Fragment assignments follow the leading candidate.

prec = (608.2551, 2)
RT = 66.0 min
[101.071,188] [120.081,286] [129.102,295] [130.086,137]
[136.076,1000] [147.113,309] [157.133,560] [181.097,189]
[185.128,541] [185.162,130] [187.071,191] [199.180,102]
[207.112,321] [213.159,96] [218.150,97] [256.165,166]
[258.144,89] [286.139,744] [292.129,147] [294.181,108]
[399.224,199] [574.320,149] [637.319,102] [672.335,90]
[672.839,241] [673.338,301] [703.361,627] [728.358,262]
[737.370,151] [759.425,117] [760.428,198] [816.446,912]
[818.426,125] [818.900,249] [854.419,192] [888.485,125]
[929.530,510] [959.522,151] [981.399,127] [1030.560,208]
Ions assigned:
mz,ion
147.113,y1
981.399,y8
129.102,y1-H2O
130.086,y1-NH3
207.112,a2
120.081,immonium F
Top hit: SFDDVVDMC(+57.02)K
Confidence: 60%
Measured neutral mass: 1214.496 Da

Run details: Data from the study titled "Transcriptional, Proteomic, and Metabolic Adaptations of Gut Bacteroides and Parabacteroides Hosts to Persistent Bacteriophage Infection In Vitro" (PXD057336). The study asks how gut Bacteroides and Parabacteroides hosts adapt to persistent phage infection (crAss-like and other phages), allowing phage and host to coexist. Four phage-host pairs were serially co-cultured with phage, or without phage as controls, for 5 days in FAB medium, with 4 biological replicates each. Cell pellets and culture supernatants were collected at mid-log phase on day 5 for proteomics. The protease here was trypsin. The spectra come from Orbitrap Exploris 480, and fragmentation was by HCD.